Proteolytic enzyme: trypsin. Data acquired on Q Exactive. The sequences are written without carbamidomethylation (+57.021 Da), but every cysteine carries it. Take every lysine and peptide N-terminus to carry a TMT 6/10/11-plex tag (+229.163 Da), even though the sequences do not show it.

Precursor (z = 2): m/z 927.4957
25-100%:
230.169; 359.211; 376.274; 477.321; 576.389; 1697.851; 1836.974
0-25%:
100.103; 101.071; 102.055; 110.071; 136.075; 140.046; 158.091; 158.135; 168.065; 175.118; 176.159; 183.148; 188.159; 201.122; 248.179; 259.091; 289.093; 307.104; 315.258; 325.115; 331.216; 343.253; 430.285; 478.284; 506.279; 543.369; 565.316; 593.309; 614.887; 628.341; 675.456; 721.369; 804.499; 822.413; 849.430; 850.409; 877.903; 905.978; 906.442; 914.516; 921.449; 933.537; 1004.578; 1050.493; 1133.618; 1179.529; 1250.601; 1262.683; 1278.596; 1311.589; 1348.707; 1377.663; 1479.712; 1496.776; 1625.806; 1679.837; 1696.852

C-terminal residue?
Lysine (K)

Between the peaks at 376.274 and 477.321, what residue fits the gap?
The spacing comes out at 101.047. That corresponds to threonine (T), residue mass 101.048.

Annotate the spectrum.
y1 = 376.274; y2 = 477.321; y3 = 576.389; y4 = 675.456; y5 = 804.499; y6 = 933.537; y7 = 1004.578; y8 = 1133.618; y10 = 1348.707; b1 = 359.211; b2 = 506.279; b3 = 593.309; b4 = 721.369; b5 = 850.409; b6 = 921.449; b7 = 1050.493; b8 = 1179.529; b9 = 1278.596; b10 = 1377.663; a1 = 331.216; a2 = 478.284; a3 = 565.316; a5 = 822.413; a9 = 1250.601; internal VT = 201.122; internal EE = 259.091; imm Q = 101.071; imm E = 102.055; tag ion = 230.169

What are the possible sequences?
EFSQEAEEVVTK - 0.99

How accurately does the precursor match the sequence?
The calculated m/z is 927.4985, so the error is -3.0 ppm.

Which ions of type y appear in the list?
y1, y2, y3, y4, y5, y6, y7, y8 and y10.

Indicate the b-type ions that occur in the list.
b1, b2, b3, b4, b5, b6, b7, b8, b9 and b10.

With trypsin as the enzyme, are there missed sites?
Zero.